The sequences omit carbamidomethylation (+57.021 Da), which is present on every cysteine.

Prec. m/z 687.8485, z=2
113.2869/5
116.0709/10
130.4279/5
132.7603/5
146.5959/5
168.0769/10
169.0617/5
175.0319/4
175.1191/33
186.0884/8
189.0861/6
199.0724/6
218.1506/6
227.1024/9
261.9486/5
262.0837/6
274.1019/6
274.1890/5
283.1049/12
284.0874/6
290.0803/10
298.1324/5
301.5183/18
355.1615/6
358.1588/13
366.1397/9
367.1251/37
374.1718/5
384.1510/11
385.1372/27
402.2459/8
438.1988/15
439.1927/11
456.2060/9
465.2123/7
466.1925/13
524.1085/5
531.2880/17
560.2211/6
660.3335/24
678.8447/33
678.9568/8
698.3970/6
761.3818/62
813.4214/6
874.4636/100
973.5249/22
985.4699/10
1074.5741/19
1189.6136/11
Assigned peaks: y1 +R 175.1191, y2 +V 274.1890, y3 +Q 402.2459, y4 +E 531.2880, y5 +E 660.3335, y6 +T 761.3818, y7 +L 874.4636, y8 +V 973.5249, y9 +T 1074.5741, y10 +D 1189.6136, b2 +QG 186.0884, b2-H2O 168.0769, b2-NH3 169.0617, b3-H2O 283.1049, b3-NH3 284.0874, b4-H2O 384.1510, b4-NH3 385.1372, precursor-H2O++ 678.8447, int GDT 274.1019
Sequences that fit:
#1 QGDTVLTEEQVR 99%
Molecular formula: C56H95N17O23
Theoretical neutral mass: 1373.6787 Da
Mass error: +2.7 ppm
Share of listed intensity explained: 61%
Backbone bonds with an ion: 10 of 11
Source protein: 3-hydroxyacyl-CoA dehydrogenase NAD-binding domain-containing protein (OGH68_29135, A0ABY6IHF2)
Taxon: Streptomyces peucetius

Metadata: Source organism: Streptomyces peucetius subsp. caesius. Digest: trypsin. Acquisition: HCD on Q Exactive HF.